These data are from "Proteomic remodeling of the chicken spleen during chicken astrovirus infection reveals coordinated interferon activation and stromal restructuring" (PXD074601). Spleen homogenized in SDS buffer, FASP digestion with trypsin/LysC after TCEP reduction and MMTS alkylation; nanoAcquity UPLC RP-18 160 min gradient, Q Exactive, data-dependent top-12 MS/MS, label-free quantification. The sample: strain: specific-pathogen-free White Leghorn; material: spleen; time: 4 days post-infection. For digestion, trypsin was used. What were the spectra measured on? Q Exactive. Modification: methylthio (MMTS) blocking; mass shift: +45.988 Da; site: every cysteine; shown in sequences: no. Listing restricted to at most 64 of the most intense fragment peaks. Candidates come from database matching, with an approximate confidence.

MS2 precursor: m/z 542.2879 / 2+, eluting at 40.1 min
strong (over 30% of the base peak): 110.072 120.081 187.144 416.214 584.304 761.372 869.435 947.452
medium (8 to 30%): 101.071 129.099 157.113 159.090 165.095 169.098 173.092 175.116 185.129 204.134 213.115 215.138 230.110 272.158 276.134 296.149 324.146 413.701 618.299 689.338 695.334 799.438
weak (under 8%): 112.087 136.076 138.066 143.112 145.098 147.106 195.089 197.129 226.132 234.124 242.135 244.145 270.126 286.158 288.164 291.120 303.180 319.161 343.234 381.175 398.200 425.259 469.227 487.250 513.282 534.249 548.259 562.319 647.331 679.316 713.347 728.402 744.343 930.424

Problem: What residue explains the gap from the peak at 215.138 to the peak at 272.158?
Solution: The residue mass of glycine (G) is 57.021, which matches the gap of 57.020.

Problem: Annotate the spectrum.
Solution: 204.134: y2 +GK; 319.161: y3 +D; 416.214: y4 +P; 487.250: y5 +A; 584.304: y6 +P; 713.347: y7 +E; 869.435: y9 +GV; 215.138: b2 +TL; 272.158: b3 +G; 398.200: y4-H2O; 695.334: y7-H2O; 197.129: b2-H2O; 187.144: a2; 381.175: int PAPD

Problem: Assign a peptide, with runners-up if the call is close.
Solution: TLGVEPAPDGK (confident, 99%)

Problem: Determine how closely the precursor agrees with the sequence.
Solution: That is an error of +0.4 ppm, since the calculated m/z is 542.2877.

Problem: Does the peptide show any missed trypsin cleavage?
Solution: No, none.